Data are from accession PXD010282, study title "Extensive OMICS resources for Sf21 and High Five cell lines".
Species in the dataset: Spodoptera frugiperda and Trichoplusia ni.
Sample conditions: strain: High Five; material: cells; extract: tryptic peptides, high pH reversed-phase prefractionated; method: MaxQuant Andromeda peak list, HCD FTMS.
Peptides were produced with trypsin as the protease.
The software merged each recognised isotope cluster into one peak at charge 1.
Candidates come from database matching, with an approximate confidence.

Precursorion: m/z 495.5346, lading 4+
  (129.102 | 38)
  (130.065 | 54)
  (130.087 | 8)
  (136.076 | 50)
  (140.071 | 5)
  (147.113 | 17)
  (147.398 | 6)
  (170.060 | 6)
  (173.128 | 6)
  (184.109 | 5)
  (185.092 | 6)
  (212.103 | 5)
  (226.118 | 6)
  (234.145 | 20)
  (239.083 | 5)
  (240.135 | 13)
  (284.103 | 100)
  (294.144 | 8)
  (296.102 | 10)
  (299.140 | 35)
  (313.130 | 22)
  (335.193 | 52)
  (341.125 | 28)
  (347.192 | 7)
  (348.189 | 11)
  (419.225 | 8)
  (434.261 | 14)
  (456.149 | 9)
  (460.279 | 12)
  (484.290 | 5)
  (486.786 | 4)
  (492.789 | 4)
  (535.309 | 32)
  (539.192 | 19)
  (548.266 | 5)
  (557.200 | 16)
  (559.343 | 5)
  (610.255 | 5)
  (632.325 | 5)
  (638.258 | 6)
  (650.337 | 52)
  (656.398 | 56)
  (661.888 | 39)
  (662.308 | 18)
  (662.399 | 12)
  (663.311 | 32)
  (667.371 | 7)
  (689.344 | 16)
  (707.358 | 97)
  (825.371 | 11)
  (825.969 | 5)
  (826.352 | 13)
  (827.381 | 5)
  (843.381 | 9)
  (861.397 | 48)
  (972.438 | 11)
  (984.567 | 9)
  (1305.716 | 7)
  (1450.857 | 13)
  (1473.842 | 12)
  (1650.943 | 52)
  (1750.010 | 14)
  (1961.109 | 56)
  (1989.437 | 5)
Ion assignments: 147.11 = y1 +K, 347.19 = y3 +AE, 460.28 = y4 +I, 559.34 = y5 +V, 656.40 = y6 +P, 984.57 = y9 +AEK, 492.79 = y9 2+, 661.89 = y12 2+ +PQI, 1450.86 = y13 +K, 484.29 = y13 3+, 1650.94 = y15 +AE, 825.97 = y15 2+, 1750.01 = y16 +V, 129.10 = y1-H2O, 130.09 = y1-NH3, 212.10 = b2-H2O, 1305.72 = b12-H2O
Leading candidate: QTVAEKPQIAEKPVIAEK
Probability correct: 99%
Not ruled out: none in contention
Modifications: none; Calculated monoisotopic mass: 1978.1099 Da; Precursor mass error: -0.3 ppm; Bonds covered: 10 of 17; Protein: Vacuolar protein sorting-associated protein 26 (LOC113505141, A0A7E5WTK7); Position in protein: 403-420; Precursor neutral mass: 1978.109 Da